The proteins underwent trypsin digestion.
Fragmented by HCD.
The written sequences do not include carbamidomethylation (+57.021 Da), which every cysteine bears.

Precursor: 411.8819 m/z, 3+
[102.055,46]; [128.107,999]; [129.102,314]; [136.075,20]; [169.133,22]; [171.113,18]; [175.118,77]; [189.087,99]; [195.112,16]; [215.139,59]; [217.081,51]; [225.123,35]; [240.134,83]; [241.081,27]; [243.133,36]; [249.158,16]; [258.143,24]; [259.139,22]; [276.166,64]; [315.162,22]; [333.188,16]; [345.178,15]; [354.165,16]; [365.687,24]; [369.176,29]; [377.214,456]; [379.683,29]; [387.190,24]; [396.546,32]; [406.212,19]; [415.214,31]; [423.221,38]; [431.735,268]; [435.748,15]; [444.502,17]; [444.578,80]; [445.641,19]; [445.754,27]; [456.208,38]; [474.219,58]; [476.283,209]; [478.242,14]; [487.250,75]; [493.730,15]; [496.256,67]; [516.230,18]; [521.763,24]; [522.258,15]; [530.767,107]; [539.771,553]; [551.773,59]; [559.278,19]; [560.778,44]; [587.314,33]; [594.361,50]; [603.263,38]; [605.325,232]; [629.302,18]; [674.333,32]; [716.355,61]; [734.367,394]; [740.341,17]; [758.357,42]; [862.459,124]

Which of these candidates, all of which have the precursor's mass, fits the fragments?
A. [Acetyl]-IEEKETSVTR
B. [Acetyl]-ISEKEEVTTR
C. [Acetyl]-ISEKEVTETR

[Acetyl]-ISEKEEVTTR, listed as B. The matched b and y ions number 3 for A, 14 for B and 12 for C.

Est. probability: 0.99
Peak labels:
imm. E	102.055
a1	128.107
y1	175.118
int(SE-CO)	189.087
a2	215.139
int(SE)	217.081
b2-H2O	225.123
int(EK-H2O)	240.134
b2	243.133
int(EK)	258.143
y2-NH3	259.139
y2	276.166
b5++	315.162
int(SEK)	345.178
b3-H2O	354.165
int(EKE-H2O)	369.176
y3	377.214
b6++	379.683
int(EKE)	387.190
y7-NH3++	423.221
y7++	431.735
int(SEKE)	474.219
y4	476.283
y8-H2O++	487.250
y8++	496.256
int(EKEE)	516.230
y9-H2O++	530.767
y9++	539.771
y5-H2O	587.314
y5	605.325
y6-H2O	716.355
y6	734.367
b6-H2O	740.341
b6	758.357
y7	862.459